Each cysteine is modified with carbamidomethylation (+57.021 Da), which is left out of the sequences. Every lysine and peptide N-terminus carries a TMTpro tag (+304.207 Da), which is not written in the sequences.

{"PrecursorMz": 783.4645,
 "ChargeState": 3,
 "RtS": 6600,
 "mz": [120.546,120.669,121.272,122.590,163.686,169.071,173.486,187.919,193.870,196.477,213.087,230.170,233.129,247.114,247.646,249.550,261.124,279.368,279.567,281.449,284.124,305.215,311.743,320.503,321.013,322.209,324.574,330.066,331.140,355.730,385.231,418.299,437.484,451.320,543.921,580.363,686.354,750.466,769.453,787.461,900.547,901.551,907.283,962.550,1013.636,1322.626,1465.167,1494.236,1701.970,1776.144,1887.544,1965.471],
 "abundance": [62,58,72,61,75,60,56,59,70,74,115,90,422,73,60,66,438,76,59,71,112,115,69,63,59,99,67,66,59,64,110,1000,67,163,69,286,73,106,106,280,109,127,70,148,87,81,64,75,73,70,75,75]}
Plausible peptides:
#1 LPQGSLIPYLPDAVEK (99%)
Mods: only the fixed ones; Elemental formula: C97[13C]14H180N20[15N]4O30; Precursor error: +2.9 ppm; Explained intensity: 40%; Residues whose order the peaks leave open: P2-S5, P8-L10, P11-D12, A13-V14
Assigned peaks: y1 = 451.320; y2 = 580.363; y4 = 750.466; y6 = 962.550; b1 = 418.299; b5 = 787.461; b6 = 900.547; b7 = 1013.636; b5-H2O = 769.453; int(PDA) = 284.124; cleaved tag = 305.215

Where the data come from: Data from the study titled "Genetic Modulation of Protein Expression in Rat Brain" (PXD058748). Species of origin: Rattus norvegicus. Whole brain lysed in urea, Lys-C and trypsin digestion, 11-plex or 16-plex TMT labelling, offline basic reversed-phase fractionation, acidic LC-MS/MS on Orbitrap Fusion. Sample conditions: material: whole brain. Proteolysis was carried out with trypsin. The measurements used Orbitrap Fusion as the mass spectrometer and HCD for fragmentation.